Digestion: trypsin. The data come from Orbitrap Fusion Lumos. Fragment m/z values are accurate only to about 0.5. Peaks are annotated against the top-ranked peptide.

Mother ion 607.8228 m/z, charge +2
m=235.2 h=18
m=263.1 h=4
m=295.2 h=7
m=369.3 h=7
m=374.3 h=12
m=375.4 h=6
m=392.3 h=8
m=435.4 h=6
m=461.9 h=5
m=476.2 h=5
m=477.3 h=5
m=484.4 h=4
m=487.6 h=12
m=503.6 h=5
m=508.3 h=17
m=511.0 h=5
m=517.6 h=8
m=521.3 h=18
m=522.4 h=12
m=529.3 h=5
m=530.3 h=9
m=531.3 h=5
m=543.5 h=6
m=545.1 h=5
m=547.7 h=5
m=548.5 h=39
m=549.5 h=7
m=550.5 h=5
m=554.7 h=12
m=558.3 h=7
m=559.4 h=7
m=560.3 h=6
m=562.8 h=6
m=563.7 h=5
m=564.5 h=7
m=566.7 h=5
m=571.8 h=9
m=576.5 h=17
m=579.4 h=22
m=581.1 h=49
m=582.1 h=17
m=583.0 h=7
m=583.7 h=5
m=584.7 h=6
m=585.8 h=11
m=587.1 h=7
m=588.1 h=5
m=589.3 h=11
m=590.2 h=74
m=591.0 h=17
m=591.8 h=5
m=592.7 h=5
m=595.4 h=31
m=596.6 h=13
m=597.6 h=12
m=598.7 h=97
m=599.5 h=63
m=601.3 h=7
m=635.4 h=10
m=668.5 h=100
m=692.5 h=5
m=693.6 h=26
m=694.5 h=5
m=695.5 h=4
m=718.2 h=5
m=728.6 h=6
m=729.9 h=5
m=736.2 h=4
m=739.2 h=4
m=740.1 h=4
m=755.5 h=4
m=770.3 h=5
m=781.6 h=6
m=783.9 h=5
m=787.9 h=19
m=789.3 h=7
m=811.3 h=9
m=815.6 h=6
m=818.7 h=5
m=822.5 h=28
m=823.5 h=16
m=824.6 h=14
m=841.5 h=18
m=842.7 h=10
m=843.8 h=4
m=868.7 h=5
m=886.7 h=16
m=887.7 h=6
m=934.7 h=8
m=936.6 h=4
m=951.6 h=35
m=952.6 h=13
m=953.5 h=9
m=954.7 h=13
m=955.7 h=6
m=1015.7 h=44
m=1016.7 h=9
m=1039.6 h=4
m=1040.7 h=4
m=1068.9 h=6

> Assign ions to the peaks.
598.7 (prec-H2O++), 1015.7 (y9), 841.5 (b8), 508.3 (y9++), 886.7 (y8), 954.7 (b9), 487.6 (y4), 374.3 (y3), 842.7 (b8 isotope), 1016.7 (y9 isotope), 728.6 (b7), 815.6 (y7), 887.7 (y8 isotope), 955.7 (b9 isotope), 868.7 (y8-H2O), 529.3 (b5), 936.6 (b9-H2O)

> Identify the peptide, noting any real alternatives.
AQEAEQAILNK (almost certain)

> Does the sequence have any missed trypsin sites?
There are none.

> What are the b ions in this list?
b5, b7, b8 and b9.

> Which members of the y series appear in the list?
y3, y4, y7, y8 and y9.